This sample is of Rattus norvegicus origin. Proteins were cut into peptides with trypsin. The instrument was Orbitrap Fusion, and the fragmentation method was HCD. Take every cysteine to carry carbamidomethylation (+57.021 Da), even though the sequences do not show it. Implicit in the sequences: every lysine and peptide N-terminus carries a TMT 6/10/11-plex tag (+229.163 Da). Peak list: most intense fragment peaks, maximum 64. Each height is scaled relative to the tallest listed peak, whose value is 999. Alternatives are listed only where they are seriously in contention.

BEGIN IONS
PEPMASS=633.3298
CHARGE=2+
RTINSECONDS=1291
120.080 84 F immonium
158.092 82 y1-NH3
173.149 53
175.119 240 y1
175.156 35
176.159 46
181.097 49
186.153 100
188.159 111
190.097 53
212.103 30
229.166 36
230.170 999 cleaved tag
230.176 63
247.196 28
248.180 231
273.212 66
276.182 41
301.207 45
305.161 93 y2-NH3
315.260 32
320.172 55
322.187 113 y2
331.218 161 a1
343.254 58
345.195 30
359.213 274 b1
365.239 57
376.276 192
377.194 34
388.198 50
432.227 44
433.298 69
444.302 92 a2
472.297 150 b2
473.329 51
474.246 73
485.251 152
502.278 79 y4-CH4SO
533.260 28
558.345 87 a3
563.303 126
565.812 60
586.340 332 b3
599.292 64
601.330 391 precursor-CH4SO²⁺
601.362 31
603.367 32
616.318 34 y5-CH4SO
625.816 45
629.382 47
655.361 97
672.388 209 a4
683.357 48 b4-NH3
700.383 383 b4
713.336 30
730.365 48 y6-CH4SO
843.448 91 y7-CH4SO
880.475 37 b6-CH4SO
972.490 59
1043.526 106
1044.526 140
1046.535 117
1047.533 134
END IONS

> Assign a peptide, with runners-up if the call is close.
EINNPM(ox)FR [99%]

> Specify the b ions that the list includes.
b1, b2, b3 and b4.

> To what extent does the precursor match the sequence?
The theoretical m/z is 633.3291, which gives an error of +1.1 ppm.